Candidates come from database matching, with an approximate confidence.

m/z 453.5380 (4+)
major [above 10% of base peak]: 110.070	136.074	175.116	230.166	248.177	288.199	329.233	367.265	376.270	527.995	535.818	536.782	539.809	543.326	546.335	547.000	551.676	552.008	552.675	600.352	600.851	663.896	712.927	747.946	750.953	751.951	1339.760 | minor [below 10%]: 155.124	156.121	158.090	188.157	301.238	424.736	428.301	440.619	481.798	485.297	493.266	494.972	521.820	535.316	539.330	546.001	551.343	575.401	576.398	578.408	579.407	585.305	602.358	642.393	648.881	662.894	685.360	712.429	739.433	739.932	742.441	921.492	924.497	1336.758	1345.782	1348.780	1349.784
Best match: [TMT6plex]-VYK[TMT6plex]NDK[TMT6plex]K[TMT6plex]
Match probability: 90%
Chemical formula: C72[13C]16H147N15[15N]4O20
Monoisotopic mass: 1810.1488 Da
Explained intensity: 19%
Cleavages seen: 5 of 6
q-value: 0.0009
Source protein: ATP-binding cassette sub-family A member 2 (Abca2, P41234)
Residues: 998-1004
Neutral mass: 1810.123 Da
Order taken from the database: N4-D5
Fragment annotation:
  136.074 Imm-Y
  230.166 whole tag
  301.238 a1
  329.233 b1
  367.265 y2^2+
  376.270 y1
  440.619 y5^3+
  481.798 y4^2+
  494.972 y6^3+
  539.809 b5^2+

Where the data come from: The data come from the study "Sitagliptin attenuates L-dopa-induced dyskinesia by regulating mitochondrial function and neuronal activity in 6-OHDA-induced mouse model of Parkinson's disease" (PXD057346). Sample from Mus musculus. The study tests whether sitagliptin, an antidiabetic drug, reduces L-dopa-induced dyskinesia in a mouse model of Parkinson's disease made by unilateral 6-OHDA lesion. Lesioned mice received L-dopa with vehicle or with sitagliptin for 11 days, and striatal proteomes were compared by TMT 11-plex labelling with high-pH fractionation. Recorded for this sample: run type: fraction series; material: striatum; mixed conditions: vehicle + L-dopa and sitagliptin + L-dopa; fraction: fraction 01. Protein digestion was performed with trypsin. Mass spectrometer Orbitrap Exploris 240, fragmentation HCD.